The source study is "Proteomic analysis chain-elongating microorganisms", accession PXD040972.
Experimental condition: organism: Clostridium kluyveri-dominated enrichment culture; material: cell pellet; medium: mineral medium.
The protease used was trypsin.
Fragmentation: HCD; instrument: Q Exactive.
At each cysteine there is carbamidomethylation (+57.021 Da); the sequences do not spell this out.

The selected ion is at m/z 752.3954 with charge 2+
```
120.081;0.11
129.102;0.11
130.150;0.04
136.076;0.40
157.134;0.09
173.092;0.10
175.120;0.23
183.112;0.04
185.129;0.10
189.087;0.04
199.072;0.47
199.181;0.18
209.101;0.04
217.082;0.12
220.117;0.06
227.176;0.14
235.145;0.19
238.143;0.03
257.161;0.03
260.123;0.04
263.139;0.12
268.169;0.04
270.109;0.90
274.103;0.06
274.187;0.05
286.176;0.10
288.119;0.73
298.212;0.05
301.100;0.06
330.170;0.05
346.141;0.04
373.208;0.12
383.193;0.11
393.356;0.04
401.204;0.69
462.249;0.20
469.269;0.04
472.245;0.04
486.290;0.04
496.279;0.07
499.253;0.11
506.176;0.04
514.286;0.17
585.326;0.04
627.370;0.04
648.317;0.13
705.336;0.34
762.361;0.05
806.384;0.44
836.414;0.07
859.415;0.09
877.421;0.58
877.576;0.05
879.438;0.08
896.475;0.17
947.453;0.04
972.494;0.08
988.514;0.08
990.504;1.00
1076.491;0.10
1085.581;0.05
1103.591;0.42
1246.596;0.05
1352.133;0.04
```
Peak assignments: 157.134 -> internal AL-CO | 173.092 -> internal TA | 175.120 -> y1 | 185.129 -> internal AL | 189.087 -> a2 | 199.072 -> b2-H2O | 199.181 -> internal LI-CO | 217.082 -> b2 | 227.176 -> internal LI | 257.161 -> y2-NH3 | 260.123 -> a3 | 270.109 -> b3-H2O | 274.187 -> y2 | 286.176 -> internal TAL | 288.119 -> b3 | 298.212 -> internal ALI | 373.208 -> a4 | 383.193 -> b4-H2O | 401.204 -> b4 | 462.249 -> y4 | 486.290 -> a5 | 496.279 -> b5-H2O | 514.286 -> b5 | 627.370 -> b6 | 648.317 -> y6 | 705.336 -> y7 | 806.384 -> y8 | 859.415 -> y9-H2O | 877.421 -> y9 | 972.494 -> y10-H2O | 990.504 -> y10 | 1085.581 -> y11-H2O | 1103.591 -> y11
Rank 1: DTALILATGGEGMVR
Match probability: 0.99
Precursor mass error: -0.0 ppm
Explained intensity: 77%
Cleavages seen: 11 of 14